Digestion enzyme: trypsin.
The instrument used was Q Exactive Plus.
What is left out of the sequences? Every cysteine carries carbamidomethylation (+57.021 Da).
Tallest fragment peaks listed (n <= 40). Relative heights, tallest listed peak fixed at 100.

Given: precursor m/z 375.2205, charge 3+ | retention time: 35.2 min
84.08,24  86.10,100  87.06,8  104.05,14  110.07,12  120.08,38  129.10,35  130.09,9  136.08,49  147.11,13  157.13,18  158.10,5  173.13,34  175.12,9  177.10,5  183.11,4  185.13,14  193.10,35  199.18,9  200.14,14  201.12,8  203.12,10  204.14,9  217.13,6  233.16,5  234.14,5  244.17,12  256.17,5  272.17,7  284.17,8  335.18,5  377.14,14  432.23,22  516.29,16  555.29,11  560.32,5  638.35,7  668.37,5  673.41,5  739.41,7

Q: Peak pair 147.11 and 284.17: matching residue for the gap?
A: It works out to 137.06, which fits histidine (H) (residue mass 137.06).

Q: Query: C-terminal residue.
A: The residue is lysine (K).

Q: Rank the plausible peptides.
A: SLALAIAAEHK
How sure: very strong, 99%

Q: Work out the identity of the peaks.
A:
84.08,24 [Imm-K-NH3]  86.10,100 [Imm-L/I]  87.06,8 [?]  104.05,14 [?]  110.07,12 [Imm-H]  120.08,38 [?]  129.10,35 [y1-H2O]  130.09,9 [y1-NH3]  136.08,49 [?]  147.11,13 [y1]  157.13,18 [?]  158.10,5 [?]  173.13,34 [a2]  175.12,9 [?]  177.10,5 [?]  183.11,4 [b2-H2O]  185.13,14 [?]  193.10,35 [?]  199.18,9 [?]  200.14,14 [?]  201.12,8 [b2]  203.12,10 [?]  204.14,9 [?]  217.13,6 [?]  233.16,5 [?]  234.14,5 [?]  244.17,12 [a3]  256.17,5 [ALA internal]  272.17,7 [?]  284.17,8 [y2]  335.18,5 [?]  377.14,14 [?]  432.23,22 [?]  516.29,16 [?]  555.29,11 [y5]  560.32,5 [?]  638.35,7 [?]  668.37,5 [y6]  673.41,5 [?]  739.41,7 [y7]

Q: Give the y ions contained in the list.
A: y1, y2, y5, y6 and y7.

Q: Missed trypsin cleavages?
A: None present.

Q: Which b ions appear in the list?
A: b2.

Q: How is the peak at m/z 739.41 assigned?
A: That peak, m/z 739.41, is y7: the last 7 residues (AIAAEHK), charge 1+.